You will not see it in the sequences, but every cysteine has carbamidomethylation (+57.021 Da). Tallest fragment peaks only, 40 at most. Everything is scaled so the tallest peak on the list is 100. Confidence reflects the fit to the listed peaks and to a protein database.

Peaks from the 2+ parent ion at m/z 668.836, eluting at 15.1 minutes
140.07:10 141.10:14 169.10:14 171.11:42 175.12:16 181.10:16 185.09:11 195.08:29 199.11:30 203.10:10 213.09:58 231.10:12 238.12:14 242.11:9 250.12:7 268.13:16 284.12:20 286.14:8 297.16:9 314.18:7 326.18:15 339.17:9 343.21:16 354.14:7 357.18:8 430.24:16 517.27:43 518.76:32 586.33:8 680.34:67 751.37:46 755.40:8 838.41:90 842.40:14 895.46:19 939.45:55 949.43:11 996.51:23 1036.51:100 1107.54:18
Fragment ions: [(895.46, "y9"), (175.12, "y1"), (586.33, "y6"), (314.18, "y3-NH3")]
Candidate: GAGGAQPPDSPAGVR
Assignment confidence: toss-up
Other possibilities: none close
Precursor neutral mass: 1335.657 Da

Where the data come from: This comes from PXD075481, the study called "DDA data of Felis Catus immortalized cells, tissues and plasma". Origin (species): Felis catus. Conditions of this sample: material: brain tissue; health: healthy. Protein digestion was performed with trypsin. Data were collected with HCD fragmentation on Q Exactive HF.